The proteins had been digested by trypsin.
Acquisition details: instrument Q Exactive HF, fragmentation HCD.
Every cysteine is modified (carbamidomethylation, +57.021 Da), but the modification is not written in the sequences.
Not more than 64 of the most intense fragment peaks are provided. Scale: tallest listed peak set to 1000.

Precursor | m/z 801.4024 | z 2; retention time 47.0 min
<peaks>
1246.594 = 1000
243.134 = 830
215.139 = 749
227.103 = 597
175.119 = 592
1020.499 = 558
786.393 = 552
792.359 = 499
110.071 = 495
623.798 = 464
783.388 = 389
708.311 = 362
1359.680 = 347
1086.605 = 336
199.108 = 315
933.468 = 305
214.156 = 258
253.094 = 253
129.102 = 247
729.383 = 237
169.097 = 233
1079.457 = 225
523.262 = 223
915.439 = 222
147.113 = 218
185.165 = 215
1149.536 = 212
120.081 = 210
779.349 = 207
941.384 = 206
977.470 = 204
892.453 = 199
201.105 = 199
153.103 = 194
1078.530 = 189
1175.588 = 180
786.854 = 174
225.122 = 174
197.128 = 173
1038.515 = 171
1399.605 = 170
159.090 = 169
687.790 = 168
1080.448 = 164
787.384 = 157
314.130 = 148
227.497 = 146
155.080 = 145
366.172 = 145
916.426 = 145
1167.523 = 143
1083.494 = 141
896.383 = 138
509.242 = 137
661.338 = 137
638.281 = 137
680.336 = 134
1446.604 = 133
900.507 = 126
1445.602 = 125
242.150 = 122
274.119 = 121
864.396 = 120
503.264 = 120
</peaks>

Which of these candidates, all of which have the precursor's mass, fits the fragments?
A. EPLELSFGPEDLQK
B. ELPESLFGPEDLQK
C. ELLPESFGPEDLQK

C, peptide ELLPESFGPEDLQK. b and y ions with a match: 6 for A, 7 for B and 11 for C.

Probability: 99%
Interpreted peaks: 147.113 y1, 729.383 y6, 786.393 y7, 933.468 y8, 1020.499 y9, 1149.536 y10, 1246.594 y11, 623.798 y11^2, 1359.680 y12, 680.336 y12^2, 243.134 b2, 129.102 y1-H2O, 225.122 b2-H2O, 215.139 a2, 120.081 imm(F)